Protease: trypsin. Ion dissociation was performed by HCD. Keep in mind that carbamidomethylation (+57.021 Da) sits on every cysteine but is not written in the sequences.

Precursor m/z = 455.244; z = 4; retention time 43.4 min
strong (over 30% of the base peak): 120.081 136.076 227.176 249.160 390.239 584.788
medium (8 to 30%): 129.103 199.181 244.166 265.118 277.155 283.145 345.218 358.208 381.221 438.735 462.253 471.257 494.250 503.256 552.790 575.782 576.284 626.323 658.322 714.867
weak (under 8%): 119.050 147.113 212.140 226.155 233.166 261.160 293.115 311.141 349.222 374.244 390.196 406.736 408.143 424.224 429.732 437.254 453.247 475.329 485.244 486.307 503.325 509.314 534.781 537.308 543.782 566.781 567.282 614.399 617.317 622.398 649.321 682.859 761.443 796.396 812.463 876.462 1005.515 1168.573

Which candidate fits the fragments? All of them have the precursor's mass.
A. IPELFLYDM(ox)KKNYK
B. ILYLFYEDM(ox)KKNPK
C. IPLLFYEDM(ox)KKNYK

B
Compare the matched b and y ions: 2 for A, 20 for B and 2 for C.

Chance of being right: 99%
Identified fragments: 147.113: y(1), 244.166: y(2), 358.208: y(3), 486.307: y(4), 614.399: y(5), 761.443: y(6), 381.221: y(6) 2+, 876.462: y(7), 438.735: y(7) 2+, 1005.515: y(8), 503.256: y(8) 2+, 1168.573: y(9), 584.788: y(9) 2+, 390.196: y(9) 3+, 658.322: y(10) 2+, 714.867: y(11) 2+, 796.396: y(12) 2+, 227.176: b(2), 390.239: b(3), 503.325: b(4), 129.103: y(1)-H2O, 226.155: y(2)-H2O, 349.222: y(6)-CH4SO 2+, 812.463: y(7)-CH4SO, 406.736: y(7)-CH4SO 2+, 429.732: y(7)-H2O 2+, 471.257: y(8)-CH4SO 2+, 494.250: y(8)-H2O 2+, 552.790: y(9)-CH4SO 2+, 575.782: y(9)-H2O 2+, 626.323: y(10)-CH4SO 2+, 649.321: y(10)-H2O 2+, 199.181: a(2), 475.329: a(4), 233.166: internal-LF-CO, 249.160: internal-LY-CO, 261.160: internal-LF, 265.118: internal-YE-CO, 277.155: internal-LY, 283.145: internal-FY-CO, 293.115: internal-YE, 311.141: internal-FY, 408.143: internal-YED, 424.224: internal-YLF, 537.308: internal-LYLF, 120.081: imm F, 136.076: imm Y, 576.284: y(9)-H2O 2+ isotope